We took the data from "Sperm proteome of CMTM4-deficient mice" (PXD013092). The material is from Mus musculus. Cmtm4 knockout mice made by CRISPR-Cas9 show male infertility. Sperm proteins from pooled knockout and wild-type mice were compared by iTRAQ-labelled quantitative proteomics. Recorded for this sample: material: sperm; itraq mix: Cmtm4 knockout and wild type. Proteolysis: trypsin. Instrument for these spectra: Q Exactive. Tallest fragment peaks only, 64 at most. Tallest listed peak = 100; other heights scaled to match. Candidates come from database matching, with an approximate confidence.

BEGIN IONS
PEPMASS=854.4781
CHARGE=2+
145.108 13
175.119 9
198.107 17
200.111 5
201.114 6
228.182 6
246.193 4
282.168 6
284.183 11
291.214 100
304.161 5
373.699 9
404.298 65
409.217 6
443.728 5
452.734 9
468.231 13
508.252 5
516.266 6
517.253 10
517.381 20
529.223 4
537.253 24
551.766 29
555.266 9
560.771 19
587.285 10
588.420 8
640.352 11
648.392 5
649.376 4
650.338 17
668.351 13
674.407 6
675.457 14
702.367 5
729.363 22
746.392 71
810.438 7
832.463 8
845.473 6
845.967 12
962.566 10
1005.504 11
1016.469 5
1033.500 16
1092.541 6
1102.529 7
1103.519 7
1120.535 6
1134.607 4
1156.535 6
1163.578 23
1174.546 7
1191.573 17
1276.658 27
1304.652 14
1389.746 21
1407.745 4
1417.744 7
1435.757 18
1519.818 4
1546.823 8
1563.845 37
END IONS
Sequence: [iTRAQ4plex]-RATTGDASESALLK[iTRAQ4plex] [secure, 99%]
Modifications: an iTRAQ 4-plex tag on the N-terminus and an iTRAQ 4-plex tag on K14; Molecular formula: C66[13C]6H126N20[15N]2O25; Monoisotopic mass: 1706.9406 Da; Precursor mass error: +0.6 ppm; Source protein: Sodium/potassium-transporting ATPase subunit alpha-4 (Atp1a4, Q9WV27); Protein positions: 456-469; Organism: Mus musculus; Order not shown by the fragments: A2-T4, G5-D6
Peaks accounted for: tag ion at 145.108, y1 at 291.214, y2 at 404.298, b7^2 at 409.217, b8-H2O^2 at 443.728, b8^2 at 452.734, b9-H2O^2 at 508.252, b9^2 at 517.253, y3 at 517.381, b10-H2O^2 at 551.766, b10^2 at 560.771, b11-H2O^2 at 587.285, y4 at 588.420, y5 at 675.457, b6-NH3 at 729.363, b6 at 746.392, p-H2O^2 at 845.473, p-NH3^2 at 845.967, y8 at 962.566, a9 at 1005.504, b9-NH3 at 1016.469, b9 at 1033.500, a10 at 1092.541, b10-H2O at 1102.529, b10-NH3 at 1103.519, b10 at 1120.535, y10 at 1134.607, a11 at 1163.578, b11-NH3 at 1174.546, b11 at 1191.573, a12 at 1276.658, b12 at 1304.652, y13-H2O at 1389.746, y13 at 1407.745, b13 at 1417.744